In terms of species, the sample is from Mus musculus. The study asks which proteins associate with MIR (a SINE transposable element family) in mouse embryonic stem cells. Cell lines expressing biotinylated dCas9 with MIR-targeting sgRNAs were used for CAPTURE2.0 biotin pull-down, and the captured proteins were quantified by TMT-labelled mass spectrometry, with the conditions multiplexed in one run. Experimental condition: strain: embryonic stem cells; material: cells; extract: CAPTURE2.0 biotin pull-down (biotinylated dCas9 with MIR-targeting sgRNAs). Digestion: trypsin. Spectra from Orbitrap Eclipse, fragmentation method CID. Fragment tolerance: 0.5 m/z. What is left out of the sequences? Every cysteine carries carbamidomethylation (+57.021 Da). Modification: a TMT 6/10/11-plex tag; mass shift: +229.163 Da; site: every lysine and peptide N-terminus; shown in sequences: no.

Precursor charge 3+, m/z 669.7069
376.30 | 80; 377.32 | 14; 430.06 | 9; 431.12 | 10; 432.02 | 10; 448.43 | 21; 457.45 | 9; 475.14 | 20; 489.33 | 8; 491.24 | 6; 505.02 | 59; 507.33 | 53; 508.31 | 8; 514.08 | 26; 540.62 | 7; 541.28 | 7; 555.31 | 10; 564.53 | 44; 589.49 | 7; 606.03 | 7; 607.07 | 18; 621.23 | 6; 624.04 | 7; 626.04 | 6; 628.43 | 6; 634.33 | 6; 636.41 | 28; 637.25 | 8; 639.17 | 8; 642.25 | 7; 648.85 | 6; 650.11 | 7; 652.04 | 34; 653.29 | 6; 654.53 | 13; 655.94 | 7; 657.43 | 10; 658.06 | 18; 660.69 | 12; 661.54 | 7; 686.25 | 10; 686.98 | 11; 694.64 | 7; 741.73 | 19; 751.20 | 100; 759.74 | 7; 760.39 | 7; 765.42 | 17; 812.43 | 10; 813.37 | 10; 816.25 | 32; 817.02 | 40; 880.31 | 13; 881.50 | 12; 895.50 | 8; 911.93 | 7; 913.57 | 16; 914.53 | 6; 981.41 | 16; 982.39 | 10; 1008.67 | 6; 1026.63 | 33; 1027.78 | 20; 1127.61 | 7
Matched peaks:
376.30,y1
507.33,y2
636.41,y3
765.42,y4
880.31,y5
981.41,y6
491.24,y6²⁺
541.28,b3
628.43,b4
812.43,b6
913.57,b7
457.45,b7²⁺
1026.63,b8
514.08,b8²⁺
1127.61,b9
564.53,b9²⁺
686.25,b11²⁺
751.20,b12²⁺
816.25,b13²⁺
489.33,y2-H2O
448.43,b7-H2O²⁺
1008.67,b8-H2O
505.02,b8-H2O²⁺
555.31,b9-H2O²⁺
377.32,y1 M+1
508.31,y2 M+1
637.25,y3 M+1
914.53,b7 M+1
982.39,y6 M+1
1027.78,b8 M+1
Assignment: PTLSLATITDEEMK
Estimated confidence: firm, 99%
Runners-up: none in contention
Chemical formula: C82[13C]8H153N17[15N]2O29S
Theoretical neutral mass: 2006.1011 Da
Precursor mass error: -1.1 ppm
Explained intensity: 65%
Bonds covered: 10 of 13
Precursor neutral mass: 2006.099 Da
Order not fixed by the main ion series: P1-L3, L5-A6